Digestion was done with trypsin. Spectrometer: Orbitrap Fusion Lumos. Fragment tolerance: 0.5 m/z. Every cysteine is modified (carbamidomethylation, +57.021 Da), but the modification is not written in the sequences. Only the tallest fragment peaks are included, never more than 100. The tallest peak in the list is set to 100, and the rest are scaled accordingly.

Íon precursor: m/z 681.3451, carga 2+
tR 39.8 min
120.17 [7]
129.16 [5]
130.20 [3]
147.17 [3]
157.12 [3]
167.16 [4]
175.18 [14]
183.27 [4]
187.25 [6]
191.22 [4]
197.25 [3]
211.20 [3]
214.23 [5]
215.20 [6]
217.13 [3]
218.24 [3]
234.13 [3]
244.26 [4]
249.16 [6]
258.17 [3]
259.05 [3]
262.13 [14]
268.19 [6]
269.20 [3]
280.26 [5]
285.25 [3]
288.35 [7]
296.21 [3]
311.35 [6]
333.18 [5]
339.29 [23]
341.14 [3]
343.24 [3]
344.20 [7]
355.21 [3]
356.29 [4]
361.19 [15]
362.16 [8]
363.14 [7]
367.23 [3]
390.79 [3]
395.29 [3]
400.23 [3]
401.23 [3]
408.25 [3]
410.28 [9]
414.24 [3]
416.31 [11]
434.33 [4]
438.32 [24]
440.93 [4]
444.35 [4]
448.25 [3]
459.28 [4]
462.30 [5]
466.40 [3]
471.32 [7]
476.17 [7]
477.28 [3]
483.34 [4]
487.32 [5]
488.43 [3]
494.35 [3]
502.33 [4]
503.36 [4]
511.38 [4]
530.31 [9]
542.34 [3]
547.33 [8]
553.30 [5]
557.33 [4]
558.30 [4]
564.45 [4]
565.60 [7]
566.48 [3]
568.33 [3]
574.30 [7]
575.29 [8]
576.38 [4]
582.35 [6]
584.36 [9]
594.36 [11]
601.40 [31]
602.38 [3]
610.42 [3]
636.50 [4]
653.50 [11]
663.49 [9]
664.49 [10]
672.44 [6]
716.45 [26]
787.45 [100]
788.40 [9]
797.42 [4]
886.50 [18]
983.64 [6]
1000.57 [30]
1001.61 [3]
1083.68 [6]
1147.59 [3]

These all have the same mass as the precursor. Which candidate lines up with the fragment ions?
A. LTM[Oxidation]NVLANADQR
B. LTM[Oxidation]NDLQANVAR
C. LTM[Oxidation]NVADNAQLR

C

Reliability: near certain, 99%
Fragment annotation:
  175.18 y1
  288.35 y2
  416.31 y3
  487.32 y4
  601.40 y5
  716.45 y6
  787.45 y7
  886.50 y8
  1000.57 y9
  1147.59 y10
  215.20 b2
  476.17 b4
  575.29 b5
  157.12 y1-18
  584.36 y5-17
  197.25 b2-18
  344.20 b3-18
  459.28 b4-17
  557.33 b5-18
  187.25 a2
  448.25 a4
  547.33 a5
  477.28 b4 13C
  576.38 b5 13C
  602.38 y5 13C
  788.40 y7 13C
  1001.61 y9 13C